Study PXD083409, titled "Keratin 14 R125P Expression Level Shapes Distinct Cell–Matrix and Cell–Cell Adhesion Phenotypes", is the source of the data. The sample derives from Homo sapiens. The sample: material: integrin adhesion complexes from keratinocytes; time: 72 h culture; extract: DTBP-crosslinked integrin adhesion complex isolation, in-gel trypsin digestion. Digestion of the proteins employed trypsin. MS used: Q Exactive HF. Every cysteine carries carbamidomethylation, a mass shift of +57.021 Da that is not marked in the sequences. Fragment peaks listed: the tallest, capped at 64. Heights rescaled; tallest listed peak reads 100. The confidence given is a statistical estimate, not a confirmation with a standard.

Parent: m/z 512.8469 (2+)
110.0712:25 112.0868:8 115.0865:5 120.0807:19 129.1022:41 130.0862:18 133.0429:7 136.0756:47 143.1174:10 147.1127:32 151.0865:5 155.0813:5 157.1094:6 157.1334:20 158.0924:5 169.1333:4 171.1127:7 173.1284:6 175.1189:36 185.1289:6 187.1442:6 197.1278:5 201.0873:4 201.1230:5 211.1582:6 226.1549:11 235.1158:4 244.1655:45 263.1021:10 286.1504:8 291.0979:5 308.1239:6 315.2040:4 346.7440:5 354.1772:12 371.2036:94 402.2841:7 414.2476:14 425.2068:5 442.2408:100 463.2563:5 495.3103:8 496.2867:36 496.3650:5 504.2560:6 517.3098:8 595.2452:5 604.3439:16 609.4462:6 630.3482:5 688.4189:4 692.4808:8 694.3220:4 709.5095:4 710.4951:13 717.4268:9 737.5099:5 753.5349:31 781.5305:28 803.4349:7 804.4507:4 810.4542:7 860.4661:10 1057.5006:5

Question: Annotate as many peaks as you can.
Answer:
y1: 147.1127
y2: 244.1655
y3: 315.2040
b4: 496.3650
b5: 609.4462
b6: 710.4951
b7: 781.5305
y1-H2O: 129.1022
y1-NH3: 130.0862
y2-H2O: 226.1549
b6-H2O: 692.4808
b6-H2O^2: 346.7440
a7: 753.5349
Imm-R-NH3: 112.0868

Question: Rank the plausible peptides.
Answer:
#1 RLLLITAPK: 0.99

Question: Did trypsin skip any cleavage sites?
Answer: 1: after R1.

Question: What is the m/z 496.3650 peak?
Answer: The ion observed at m/z 496.3650 is b4. It represents the first 4 residues (RLLL), charge 1+.